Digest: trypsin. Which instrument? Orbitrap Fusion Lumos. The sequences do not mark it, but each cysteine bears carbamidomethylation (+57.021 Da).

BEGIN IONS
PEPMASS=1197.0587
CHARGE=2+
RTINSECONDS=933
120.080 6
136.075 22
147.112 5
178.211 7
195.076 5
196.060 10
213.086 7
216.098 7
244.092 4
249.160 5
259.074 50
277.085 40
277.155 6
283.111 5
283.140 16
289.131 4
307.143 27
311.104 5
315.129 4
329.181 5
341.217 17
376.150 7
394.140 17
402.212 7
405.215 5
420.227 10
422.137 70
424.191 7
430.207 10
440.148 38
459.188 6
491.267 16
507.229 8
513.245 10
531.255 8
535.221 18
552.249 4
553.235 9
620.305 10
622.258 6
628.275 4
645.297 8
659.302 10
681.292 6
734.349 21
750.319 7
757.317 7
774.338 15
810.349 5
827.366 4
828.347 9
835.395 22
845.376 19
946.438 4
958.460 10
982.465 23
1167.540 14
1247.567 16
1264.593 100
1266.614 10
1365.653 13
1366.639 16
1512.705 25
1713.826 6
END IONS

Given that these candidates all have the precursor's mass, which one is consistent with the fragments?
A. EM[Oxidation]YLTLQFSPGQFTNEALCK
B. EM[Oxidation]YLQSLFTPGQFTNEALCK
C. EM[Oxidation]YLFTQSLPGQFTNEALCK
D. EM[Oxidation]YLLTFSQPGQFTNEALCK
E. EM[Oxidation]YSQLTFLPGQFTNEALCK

Candidate B. The b and y ions that match come to 13 for A, 16 for B, 13 for C, 13 for D and 12 for E.

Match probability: 0.99
Assigned peaks: imm(F) = 120.080, imm(Y) = 136.075, y1+ = 147.112, b2-CH4SO+ = 213.086, int QS = 216.098, int NE = 244.092, int YL-CO = 249.160, b2-H2O+ = 259.074, b2+ = 277.085, int YL = 277.155, int M[Oxidation]Y-CO = 283.111, int PGQ = 283.140, y2-H2O+ = 289.131, y2+ = 307.143, int M[Oxidation]Y = 311.104, int NEA = 315.129, int LQS = 329.181, b3-CH4SO+ = 376.150, int YLQ = 405.215, y3+ = 420.227, b3-H2O+ = 422.137, int M[Oxidation]YL = 424.191, int PGQF = 430.207, b3+ = 440.148, y4+ = 491.267, int PGQFT = 531.255, b4-H2O+ = 535.221, int M[Oxidation]YLQ = 552.249, b4+ = 553.235, y5+ = 620.305, int PGQFTN = 645.297, b5+ = 681.292, y6+ = 734.349, b6-H2O+ = 750.319, y7+ = 835.395, y8+ = 982.465, y10+ = 1167.540, y11-NH3+ = 1247.567, y11+ = 1264.593, y12+ = 1365.653, y13+ = 1512.705